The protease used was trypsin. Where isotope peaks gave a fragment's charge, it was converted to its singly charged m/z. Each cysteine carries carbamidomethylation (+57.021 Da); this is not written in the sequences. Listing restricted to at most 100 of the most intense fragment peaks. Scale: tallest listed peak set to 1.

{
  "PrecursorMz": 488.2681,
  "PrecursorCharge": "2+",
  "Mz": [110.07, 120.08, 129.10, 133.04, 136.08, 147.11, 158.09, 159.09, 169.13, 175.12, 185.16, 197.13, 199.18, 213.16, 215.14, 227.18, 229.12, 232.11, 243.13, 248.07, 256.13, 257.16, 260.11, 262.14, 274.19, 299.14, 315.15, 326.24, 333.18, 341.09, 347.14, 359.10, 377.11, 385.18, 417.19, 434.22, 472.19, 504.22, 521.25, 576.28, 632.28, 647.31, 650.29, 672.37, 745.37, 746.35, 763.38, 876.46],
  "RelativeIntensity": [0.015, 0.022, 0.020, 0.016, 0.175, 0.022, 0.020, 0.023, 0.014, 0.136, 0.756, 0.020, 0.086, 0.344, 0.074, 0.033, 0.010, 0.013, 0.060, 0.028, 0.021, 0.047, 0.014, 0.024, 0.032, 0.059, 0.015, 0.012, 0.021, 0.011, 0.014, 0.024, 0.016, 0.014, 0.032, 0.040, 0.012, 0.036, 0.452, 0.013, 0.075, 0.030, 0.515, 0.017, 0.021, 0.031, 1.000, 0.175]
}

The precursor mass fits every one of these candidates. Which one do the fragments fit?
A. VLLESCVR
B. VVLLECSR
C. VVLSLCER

The answer is A. Count of matched b and y ions: 9 for A, 2 for B and 3 for C.

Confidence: 0.99
Fragment matches: 175.12 [y1] | 274.19 [y2] | 434.22 [y3] | 521.25 [y4] | 650.29 [y5] | 763.38 [y6] | 876.46 [y7] | 213.16 [b2] | 326.24 [b3] | 158.09 [y1-NH3] | 257.16 [y2-NH3] | 417.19 [y3-NH3] | 504.22 [y4-NH3] | 632.28 [y5-H2O] | 745.37 [y6-H2O] | 746.35 [y6-NH3] | 185.16 [a2] | 199.18 [LL-CO internal] | 215.14 [LE-CO internal] | 227.18 [LL internal] | 232.11 [CV-CO internal] | 243.13 [LE internal] | 248.07 [SC internal] | 260.11 [CV internal] | 347.14 [SCV internal] | 359.10 [ESC-H2O internal] | 377.11 [ESC internal] | 133.04 [immonium C(cam)]